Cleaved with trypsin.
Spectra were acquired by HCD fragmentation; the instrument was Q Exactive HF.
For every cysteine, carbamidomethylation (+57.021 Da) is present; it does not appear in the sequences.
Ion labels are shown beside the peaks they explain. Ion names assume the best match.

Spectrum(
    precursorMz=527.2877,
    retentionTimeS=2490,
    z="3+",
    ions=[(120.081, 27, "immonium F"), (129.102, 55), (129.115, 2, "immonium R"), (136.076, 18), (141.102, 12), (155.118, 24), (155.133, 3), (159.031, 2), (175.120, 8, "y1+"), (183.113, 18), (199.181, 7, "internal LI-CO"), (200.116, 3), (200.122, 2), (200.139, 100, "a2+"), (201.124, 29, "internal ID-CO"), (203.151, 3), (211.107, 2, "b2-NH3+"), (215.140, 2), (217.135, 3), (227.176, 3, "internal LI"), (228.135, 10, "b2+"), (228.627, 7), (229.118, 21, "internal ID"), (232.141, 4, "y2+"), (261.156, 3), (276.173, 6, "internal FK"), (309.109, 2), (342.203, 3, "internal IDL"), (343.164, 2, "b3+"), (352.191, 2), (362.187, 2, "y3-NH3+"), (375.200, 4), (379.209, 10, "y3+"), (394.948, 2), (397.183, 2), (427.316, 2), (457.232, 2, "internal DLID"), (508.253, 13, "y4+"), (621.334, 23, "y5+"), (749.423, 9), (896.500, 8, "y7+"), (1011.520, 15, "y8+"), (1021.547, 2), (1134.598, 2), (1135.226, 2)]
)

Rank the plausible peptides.
NIDLIDFKLEFGR, probability 99%

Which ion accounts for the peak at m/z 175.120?
m/z 175.120: y1+, the last residue (R), charge 1+.

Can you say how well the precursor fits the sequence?
Calc. m/z 527.2875, error +0.4 ppm.

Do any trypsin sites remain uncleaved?
1: after K8.